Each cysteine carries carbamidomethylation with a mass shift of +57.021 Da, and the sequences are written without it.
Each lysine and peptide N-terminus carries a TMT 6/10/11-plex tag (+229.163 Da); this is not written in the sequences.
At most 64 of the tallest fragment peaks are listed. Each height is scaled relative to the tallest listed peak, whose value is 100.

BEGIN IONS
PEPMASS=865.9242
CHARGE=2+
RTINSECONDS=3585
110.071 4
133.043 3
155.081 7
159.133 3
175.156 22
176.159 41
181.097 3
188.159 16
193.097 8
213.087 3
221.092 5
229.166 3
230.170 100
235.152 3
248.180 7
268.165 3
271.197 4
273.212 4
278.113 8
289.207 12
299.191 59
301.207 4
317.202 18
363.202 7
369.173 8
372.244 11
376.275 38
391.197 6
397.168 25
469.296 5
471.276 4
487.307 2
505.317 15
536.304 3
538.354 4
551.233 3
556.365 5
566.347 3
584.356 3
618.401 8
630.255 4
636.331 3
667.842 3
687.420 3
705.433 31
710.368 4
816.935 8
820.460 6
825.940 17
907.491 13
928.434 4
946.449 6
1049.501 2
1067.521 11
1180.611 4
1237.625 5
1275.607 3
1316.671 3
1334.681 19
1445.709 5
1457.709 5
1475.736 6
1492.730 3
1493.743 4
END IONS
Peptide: S[+79.9663]PGLCSDSLEK
Certainty: very high
Lower-ranked matches: none found
PTMs: phosphorylation on S1 | Molecular formula: C64[13C]8H122N15[15N]2O27PS | Share of listed intensity explained: 49% | Bond coverage: 10 of 10 | Protein: Zinc finger protein 318 (ZNF318, Q5VUA4) | Protein's organism: Homo sapiens | Observed mass: 1729.834 Da | Residues whose order the peaks leave open: none
Fragment ions:
mz,ion
230.170,intact tag
376.275,y(1)
705.433,y(4)
397.168,b(1)
1334.681,y(10)
505.317,y(2)
907.491,y(6)
1067.521,y(7)
618.401,y(3)
369.173,a(1)
816.935,precursor-H3PO4++
820.460,y(5)
1237.625,y(9)
630.255,int(PGLCSD)
928.434,b(7)-H3PO4
1180.611,y(8)
268.165,int(PGL)
1316.671,y(10)-H2O
566.347,b(4)-H3PO4
687.420,y(4)-H2O
133.043,imm. C(cam)
667.842,y(10)++
1049.501,y(7)-H2O
487.307,y(2)-H2O

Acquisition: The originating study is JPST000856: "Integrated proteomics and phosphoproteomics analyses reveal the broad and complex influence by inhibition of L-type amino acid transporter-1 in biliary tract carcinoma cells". This one is from Homo sapiens. The sample: strain: KKU-100; material: biliary tract cancer cells; extract: IMAC phosphopeptide enrichment. Protease for the digest: trypsin. Instrument | Q Exactive.